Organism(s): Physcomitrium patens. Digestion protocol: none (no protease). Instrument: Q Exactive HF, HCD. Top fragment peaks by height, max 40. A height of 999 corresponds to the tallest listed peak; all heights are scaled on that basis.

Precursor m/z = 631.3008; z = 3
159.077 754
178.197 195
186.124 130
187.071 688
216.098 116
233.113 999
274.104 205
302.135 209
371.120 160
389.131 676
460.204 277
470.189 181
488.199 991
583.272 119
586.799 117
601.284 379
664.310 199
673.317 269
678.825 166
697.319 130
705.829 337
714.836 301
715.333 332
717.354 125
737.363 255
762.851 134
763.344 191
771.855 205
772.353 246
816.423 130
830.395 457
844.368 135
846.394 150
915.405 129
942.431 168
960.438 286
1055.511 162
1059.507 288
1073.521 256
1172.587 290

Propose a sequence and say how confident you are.
1) DASDVINEAKSNTTNVVD (confident, 99%)

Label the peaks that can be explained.
233.11 = y2, 187.07 = b2, 274.10 = b3, 389.13 = b4, 488.20 = b5, 601.28 = b6, 715.33 = b7, 844.37 = b8, 915.41 = b9, 673.32 = b13^2, 830.40 = b16^2, 371.12 = b4-H2O, 470.19 = b5-H2O, 583.27 = b6-H2O, 697.32 = b7-H2O, 664.31 = b13-H2O^2, 714.84 = b14-H2O^2, 771.86 = b15-H2O^2, 772.35 = b15-NH3^2, 159.08 = a2, 460.20 = a5, 216.10 = internal-NT, 302.14 = internal-SDV

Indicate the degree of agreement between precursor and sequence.
Theoretical m/z 631.3008; mass error -0.1 ppm.

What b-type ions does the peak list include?
b2, b3, b4, b5, b6, b7, b8, b9, b13 and b16.